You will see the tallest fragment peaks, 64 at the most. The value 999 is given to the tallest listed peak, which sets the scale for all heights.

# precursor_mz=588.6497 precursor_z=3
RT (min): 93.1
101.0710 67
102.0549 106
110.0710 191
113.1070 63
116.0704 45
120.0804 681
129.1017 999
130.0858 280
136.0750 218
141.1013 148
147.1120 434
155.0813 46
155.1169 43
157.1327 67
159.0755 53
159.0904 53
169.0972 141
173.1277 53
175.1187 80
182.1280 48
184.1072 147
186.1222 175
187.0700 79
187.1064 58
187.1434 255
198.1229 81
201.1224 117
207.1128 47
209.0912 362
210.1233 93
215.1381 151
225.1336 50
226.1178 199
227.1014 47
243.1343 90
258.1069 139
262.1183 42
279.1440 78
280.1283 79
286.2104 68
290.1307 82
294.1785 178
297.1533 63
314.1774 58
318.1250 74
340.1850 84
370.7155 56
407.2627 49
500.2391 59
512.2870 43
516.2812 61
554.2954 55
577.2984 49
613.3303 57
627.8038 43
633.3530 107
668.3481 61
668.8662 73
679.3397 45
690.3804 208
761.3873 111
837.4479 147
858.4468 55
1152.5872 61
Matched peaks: 102.0549 [immonium E], 120.0804 [immonium F], 129.1017 [y1-H2O], 130.0858 [y1-NH3], 147.1120 [y1], 225.1336 [b2-H2O], 226.1178 [b2-NH3], 258.1069 [internal ADA], 294.1785 [y2], 297.1533 [b3-NH3], 314.1774 [b3], 340.1850 [internal PEL], 407.2627 [y3], 500.2391 [b5], 613.3303 [b6], 633.3530 [y5], 679.3397 [b12(2+)], 690.3804 [y6], 761.3873 [y13(2+)], 837.4479 [y7]
Likeliest peptide: NKADALEK[+57.0215]FGPELFK
Probability correct: 70%
Not ruled out: NKADALE[+57.0215]KFGPELFK - 5%
The doubt is over which residue is modified.
Measured neutral mass: 1762.927 Da

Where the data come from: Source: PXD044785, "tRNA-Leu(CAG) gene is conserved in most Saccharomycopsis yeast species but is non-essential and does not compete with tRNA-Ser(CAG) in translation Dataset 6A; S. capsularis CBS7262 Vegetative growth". The analysed material came from Saccharomycopsis capsularis. The study asks whether the conserved tRNA-Leu(CAG) gene in Saccharomycopsis yeasts causes CUG codons to be translated as leucine, particularly during sporulation. This dataset profiles the proteome of vegetatively grown S. capsularis CBS7262. One sample was analysed as a fractionated digest and as a whole cell lysate, to check CUG codon translation by mass spectrometry. Sample details: strain: CBS7262; material: cells; time: vegetative growth, 3 days; medium: YPD agar. Proteins were cut into peptides with trypsin. Instrument: Q Exactive; fragmentation: HCD.